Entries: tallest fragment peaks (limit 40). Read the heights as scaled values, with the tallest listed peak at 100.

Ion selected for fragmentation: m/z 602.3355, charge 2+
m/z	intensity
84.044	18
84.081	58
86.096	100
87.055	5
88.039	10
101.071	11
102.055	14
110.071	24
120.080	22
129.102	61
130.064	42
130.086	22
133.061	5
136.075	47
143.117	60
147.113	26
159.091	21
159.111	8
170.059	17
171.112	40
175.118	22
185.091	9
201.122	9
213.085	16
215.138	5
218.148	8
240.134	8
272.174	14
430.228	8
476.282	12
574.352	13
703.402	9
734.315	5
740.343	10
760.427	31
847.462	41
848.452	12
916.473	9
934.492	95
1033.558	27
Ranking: {"GIVSSGNLSTLR": "99%"}
Elemental formula: C50H90N16O18; Calculated mass: 1202.6619 Da; Precursor error: -4.5 ppm; Matched intensity: 48%; Backbone bonds with an ion: 8 of 11; Protein: non-specific serine/threonine protein kinase (MEDL_58966, A0A8S3UKW2); Location: 1270-1281; Neutral mass: 1202.656 Da; Order not fixed by the main ion series: G1-I2, N7-L8, S9-T10
Ion assignments: immonium L/I 86.096 | y(9) 934.492 | a(2) 143.117 | y(8) 847.462 | b(2) 171.112 | y(7) 760.427 | y(10) 1033.558 | y(1) 175.118 | y(4) 476.282 | b(10) 916.473 | y(6) 703.402 | int(LS) 201.122 | immonium N 87.055 | int(TL) 215.138

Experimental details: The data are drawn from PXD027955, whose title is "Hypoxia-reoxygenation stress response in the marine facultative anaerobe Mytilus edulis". In terms of species, the sample is from Mytilus edulis. Sample details: material: digestive gland mitochondria; extract: phosphoprotein enrichment; treatment: normoxic control. The proteins underwent trypsin digestion. Mass spectrometer used: Q Exactive.